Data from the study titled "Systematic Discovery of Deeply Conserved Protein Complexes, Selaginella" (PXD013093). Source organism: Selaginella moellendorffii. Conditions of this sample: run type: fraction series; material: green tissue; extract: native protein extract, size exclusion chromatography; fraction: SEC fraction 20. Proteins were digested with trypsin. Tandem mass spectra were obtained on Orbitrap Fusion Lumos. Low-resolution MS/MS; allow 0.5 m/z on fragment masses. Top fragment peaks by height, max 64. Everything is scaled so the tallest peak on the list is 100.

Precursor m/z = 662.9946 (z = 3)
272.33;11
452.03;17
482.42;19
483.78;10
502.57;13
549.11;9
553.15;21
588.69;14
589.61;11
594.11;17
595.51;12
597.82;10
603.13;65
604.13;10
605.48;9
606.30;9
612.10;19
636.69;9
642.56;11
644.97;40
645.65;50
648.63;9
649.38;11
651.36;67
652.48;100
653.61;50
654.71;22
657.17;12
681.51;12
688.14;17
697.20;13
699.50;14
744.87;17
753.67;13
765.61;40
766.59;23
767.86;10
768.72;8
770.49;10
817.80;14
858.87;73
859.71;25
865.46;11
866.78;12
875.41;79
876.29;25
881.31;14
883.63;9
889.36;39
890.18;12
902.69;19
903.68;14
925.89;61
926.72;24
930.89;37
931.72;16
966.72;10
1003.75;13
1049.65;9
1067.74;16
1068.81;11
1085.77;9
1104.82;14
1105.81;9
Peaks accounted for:
| m/z | ion |
|---|---|
| 482.42 | y(4) |
| 595.51 | y(5) |
| 652.48 | y(6) |
| 765.61 | y(7) |
| 902.69 | y(8) |
| 452.03 | y(8)^2 |
| 1003.75 | y(9) |
| 502.57 | y(9)^2 |
| 1104.82 | y(10) |
| 553.15 | y(10)^2 |
| 644.97 | y(12)^2 |
| 817.80 | y(15)^2 |
| 875.41 | y(16)^2 |
| 925.89 | y(17)^2 |
| 699.50 | b(6) |
| 770.49 | b(7) |
| 883.63 | b(8) |
| 1085.77 | b(10) |
| 612.10 | b(11)^2 |
| 697.20 | b(13)^2 |
| 753.67 | b(14)^2 |
| 681.51 | b(6)-18 |
| 865.46 | b(8)-18 |
| 603.13 | b(11)-18^2 |
| 688.14 | b(13)-18^2 |
| 653.61 | y(6)+i |
| 766.59 | y(7)+i |
| 903.68 | y(8)+i |
| 1105.81 | y(10)+i |
Putative peptide: HTDVMDAITTHLGIGSYR 0.99
Mods: none
Elemental formula: C85H135N25O28S
Precursor error: -0.5 ppm
Intensity explained: 53%
Backbone bonds with an ion: 12 of 17
Measured neutral mass: 1985.962 Da
Residues whose order the peaks leave open: V4-D6, G15-R18